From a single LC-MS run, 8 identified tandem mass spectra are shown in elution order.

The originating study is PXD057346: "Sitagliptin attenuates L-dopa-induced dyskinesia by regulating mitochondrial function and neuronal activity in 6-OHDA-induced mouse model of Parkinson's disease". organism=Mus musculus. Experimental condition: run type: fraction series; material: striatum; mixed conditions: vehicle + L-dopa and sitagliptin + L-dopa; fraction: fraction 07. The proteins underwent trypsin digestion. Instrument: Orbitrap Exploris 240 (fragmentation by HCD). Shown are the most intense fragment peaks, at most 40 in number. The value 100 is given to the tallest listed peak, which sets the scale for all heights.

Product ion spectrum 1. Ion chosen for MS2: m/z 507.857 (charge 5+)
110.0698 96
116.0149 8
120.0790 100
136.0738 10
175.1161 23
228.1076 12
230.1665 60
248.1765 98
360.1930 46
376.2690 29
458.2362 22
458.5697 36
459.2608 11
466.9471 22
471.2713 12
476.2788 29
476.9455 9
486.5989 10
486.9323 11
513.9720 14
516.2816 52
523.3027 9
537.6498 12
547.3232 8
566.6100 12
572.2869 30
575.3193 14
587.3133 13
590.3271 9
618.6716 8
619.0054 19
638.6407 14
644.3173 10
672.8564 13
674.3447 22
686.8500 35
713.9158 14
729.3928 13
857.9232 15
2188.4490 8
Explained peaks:
mz,ion
120.0790,imm F
110.0698,imm H
230.1665,cleaved tag
516.2816,y5
360.1930,y3
458.5697,b10^3+i
686.8500,b10^2
572.2869,b13^3
175.1161,y1
674.3447,y7
458.2362,b10^3
857.9232,b13^2
587.3133,y6
471.2713,b6^2
459.2608,y4
Sequences that fit:
- (+229.16)-RLTGFHETSNINDFSAGVANR (confidence 90%)
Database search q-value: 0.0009
Source protein: Glutamine synthetase (Glul, P15105)
Location: 299-319
Protein's organism: Mus musculus
Neutral mass: 2534.249 Da
Order taken from the database: R1-H6, E7-N10, I11-D13, A19-N20

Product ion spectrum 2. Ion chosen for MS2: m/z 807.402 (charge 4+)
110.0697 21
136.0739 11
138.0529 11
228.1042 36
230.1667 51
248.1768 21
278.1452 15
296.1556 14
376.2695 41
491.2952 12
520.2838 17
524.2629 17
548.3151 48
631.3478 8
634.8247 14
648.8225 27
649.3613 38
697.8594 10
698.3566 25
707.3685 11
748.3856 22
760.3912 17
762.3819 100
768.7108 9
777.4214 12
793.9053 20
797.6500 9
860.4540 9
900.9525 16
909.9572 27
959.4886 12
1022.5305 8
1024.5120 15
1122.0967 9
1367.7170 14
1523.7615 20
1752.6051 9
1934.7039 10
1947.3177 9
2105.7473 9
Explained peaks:
mz,ion
762.3819,b11^2
230.1667,cleaved tag
548.3151,y3
376.2695,y1
649.3613,y4
648.8225,b9^2
909.9572,b14^2
698.3566,b10^2
1523.7615,b11
760.3912,y5-NH3
520.2838,b7^2
524.2629,int. PPTVE
900.9525,b14-H2O^2
278.1452,int. PPT-H2O
296.1556,int. PPT
777.4214,y5
491.2952,y2
959.4886,b15^2
860.4540,y6-CH4SO
631.3478,y4-H2O
1022.5305,b7-NH3
Sequences that fit:
- (+229.16)-QEVREPAPC(+57.02)VQPPTVEANAM(+15.99)QTGDK(+229.16) (confidence 90%)
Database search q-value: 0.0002
Source protein: Breast carcinoma-amplified sequence 1 homolog (Bcas1, Q80YN3)
Location: 566-590
Protein's organism: Mus musculus
Neutral mass: 3225.579 Da
Order taken from the database: Q1-A7, P8-C9, P12-T14, E16-M20

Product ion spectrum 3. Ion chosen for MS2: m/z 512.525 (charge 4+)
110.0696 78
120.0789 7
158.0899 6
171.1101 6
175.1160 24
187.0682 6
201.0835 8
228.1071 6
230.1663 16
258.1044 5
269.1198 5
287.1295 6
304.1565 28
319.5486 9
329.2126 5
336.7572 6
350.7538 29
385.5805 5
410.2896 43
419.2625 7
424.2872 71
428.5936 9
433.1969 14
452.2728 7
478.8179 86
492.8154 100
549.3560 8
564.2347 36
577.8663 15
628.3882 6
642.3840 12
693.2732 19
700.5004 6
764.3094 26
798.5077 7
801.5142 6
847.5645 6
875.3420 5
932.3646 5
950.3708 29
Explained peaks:
mz,ion
492.8154,b4^2
110.0696,imm H
424.2872,b3^2
564.2347,y4
950.3708,y8
350.7538,b2^2
304.1565,y2
764.3094,y6
175.1160,y1
693.2732,y5
230.1663,cleaved tag
577.8663,b6^2
433.1969,y3
642.3840,b7^2
428.5936,b7^3
549.3560,b5^2
201.0835,int. EA
120.0789,imm F
452.2728,b8^3
287.1295,y2-NH3
187.0682,int. GE
158.0899,y1-NH3
700.5004,b2
171.1101,int. LG
847.5645,b3
258.1044,int. GEA
932.3646,y8-H2O
385.5805,b6^3
875.3420,y7-H2O
Sequences that fit:
- (+229.16)-LK(+229.16)FHLGEAEMEER (confidence 99%)
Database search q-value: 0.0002
Source protein: LanC-like protein 2 (Lancl2, Q9JJK2)
Location: 9-21
Protein's organism: Mus musculus
Neutral mass: 2046.071 Da
Order taken from the database: L1-K2

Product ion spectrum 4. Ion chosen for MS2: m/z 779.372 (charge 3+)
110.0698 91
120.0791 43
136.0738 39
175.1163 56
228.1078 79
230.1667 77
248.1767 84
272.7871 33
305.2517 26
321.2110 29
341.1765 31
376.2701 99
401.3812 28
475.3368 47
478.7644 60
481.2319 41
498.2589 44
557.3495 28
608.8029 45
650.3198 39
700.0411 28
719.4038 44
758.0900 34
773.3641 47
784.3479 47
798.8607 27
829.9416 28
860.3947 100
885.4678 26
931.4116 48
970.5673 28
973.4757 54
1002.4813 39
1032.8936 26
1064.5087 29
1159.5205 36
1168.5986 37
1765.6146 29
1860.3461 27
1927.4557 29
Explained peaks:
mz,ion
860.3947,y8
230.1667,cleaved tag
478.7644,b6^2
175.1163,y1
973.4757,y9
931.4116,y16-H2O^2
773.3641,y7
608.8029,b8^2
498.2589,y4
481.2319,y4-NH3
Sequences that fit:
- (+229.16)-RAQELEMEM(+15.99)LSSTSPPER (confidence 85%)
- anything else (confidence 15%)
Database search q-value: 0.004
Source protein: D(2) dopamine receptor (Drd2, P61168)
Location: 275-292
Protein's organism: Mus musculus
Neutral mass: 2335.094 Da
Order taken from the database: R1-E6, M7-E8, S12-S14, P15-E17

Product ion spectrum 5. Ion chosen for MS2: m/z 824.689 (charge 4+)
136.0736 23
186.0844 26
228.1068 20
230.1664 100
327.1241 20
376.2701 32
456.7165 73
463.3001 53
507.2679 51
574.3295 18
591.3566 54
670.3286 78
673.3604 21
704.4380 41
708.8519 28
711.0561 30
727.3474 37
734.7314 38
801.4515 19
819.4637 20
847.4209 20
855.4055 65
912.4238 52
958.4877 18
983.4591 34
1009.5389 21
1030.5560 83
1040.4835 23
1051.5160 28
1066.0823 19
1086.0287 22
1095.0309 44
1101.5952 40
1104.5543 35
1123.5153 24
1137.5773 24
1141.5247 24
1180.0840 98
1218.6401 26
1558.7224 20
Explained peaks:
mz,ion
230.1664,cleaved tag
1030.5560,y7
591.3566,y3
463.3001,y2
507.2679,y7-NH3^2
704.4380,y4
1101.5952,y8
376.2701,y1
819.4637,y5
327.1241,int. PND
801.4515,y5-H2O
574.3295,y3-NH3
Sequences that fit:
- (+229.16)-K(+229.16)M(+15.99)EEVC(+57.02)GGDK(+229.16)PFLAPNDLQSK(+229.16) (confidence 90%)
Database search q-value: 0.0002
Source protein: Atlastin-1 (Atl1, Q8BH66)
Location: 370-390
Protein's organism: Mus musculus
Neutral mass: 3294.727 Da
Order taken from the database: K1-L13, P15-N16

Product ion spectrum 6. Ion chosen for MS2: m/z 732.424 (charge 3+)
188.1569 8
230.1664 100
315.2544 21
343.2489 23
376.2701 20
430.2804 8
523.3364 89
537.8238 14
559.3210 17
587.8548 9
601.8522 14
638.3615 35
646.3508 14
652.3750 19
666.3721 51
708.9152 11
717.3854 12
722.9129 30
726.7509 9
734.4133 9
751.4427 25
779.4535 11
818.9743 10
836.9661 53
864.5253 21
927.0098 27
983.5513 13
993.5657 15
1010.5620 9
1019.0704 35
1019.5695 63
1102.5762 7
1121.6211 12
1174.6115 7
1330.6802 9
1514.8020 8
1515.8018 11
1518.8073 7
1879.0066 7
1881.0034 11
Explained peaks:
mz,ion
230.1664,cleaved tag
523.3364,y2
836.9661,b11^2
666.3721,b8^2
638.3615,y3
722.9129,b9^2
927.0098,y12^2
751.4427,y4
343.2489,b1
315.2544,a1
864.5253,y5
376.2701,y1
559.3210,b3
993.5657,y6
646.3508,b4
601.8522,b7^2
537.8238,b6^2
1121.6211,y7
717.3854,b5
779.4535,b10^2
818.9743,y10^2
726.7509,precursor-NH3^3
734.4133,y4-NH3
430.2804,b2
Sequences that fit:
- (+229.16)-ISESAK(+229.16)QELIDFK(+229.16) (confidence 99%)
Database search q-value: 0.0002
Source protein: Sorting nexin-6 (Snx6, Q6P8X1)
Location: 354-366
Protein's organism: Mus musculus
Neutral mass: 2194.250 Da
Order taken from the database: none

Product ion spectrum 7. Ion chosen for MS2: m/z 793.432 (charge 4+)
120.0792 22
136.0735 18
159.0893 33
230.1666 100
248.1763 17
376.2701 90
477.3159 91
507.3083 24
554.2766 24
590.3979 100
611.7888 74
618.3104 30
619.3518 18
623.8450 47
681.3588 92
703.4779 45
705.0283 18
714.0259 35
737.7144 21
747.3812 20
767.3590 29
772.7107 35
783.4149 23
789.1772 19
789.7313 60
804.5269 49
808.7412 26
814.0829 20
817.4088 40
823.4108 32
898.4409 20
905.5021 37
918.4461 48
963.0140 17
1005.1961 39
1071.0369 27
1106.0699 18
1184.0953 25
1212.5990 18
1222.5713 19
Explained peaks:
mz,ion
230.1666,cleaved tag
590.3979,y3
681.3588,b8^2
477.3159,y2
376.2701,y1
789.7313,b17^3
804.5269,y5
918.4461,b12-NH3^2
623.8450,b7^2
703.4779,y4
905.5021,y14^2
714.0259,b15^3
823.4108,b18^3
618.3104,b12^3
1184.0953,b17^2
789.1772,precursor-NH3^4
136.0735,imm Y
963.0140,y15^2
Sequences that fit:
- (+229.16)-ENSLK(+229.16)TDDYGRDLSSVQTLLTK(+229.16) (confidence 90%)
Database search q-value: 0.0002
Source protein: Spectrin alpha chain, non-erythrocytic 1 (Sptan1, P16546)
Location: 1996-2017
Protein's organism: Mus musculus
Neutral mass: 3169.699 Da
Order taken from the database: E1-D7, Y9-D12, L13-S15, V16-Q17

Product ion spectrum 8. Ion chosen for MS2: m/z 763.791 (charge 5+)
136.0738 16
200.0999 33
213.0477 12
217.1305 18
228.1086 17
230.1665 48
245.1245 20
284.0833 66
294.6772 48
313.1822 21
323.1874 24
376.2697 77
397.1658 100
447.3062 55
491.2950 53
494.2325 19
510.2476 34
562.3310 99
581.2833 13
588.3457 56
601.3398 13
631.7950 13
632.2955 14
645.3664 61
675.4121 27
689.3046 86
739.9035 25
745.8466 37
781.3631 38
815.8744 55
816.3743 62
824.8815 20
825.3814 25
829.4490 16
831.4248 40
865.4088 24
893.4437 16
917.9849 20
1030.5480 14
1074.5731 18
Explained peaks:
mz,ion
562.3310,y3
689.3046,b9^2
376.2697,y1
816.3743,b12-NH3^2
447.3062,y2
815.8744,b12-H2O^2
230.1665,cleaved tag
781.3631,b11^2
745.8466,b10^2
675.4121,y4
825.3814,b12^2+i
865.4088,b13-H2O^2
245.1245,int. PF
824.8815,b12^2
494.2325,b6^2
217.1305,int. PF-CO
136.0738,imm Y
632.2955,b8^2+i
631.7950,b8^2
Sequences that fit:
- (+229.16)-VENHYDFQDIASVVALTQTYATAEPFIDAK(+229.16) (confidence 90%)
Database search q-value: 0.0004
Source protein: Synapsin-2 (Syn2, Q64332)
Location: 283-312
Protein's organism: Mus musculus
Neutral mass: 3813.919 Da
Order taken from the database: V1-D6, F7-Q8, V13-F26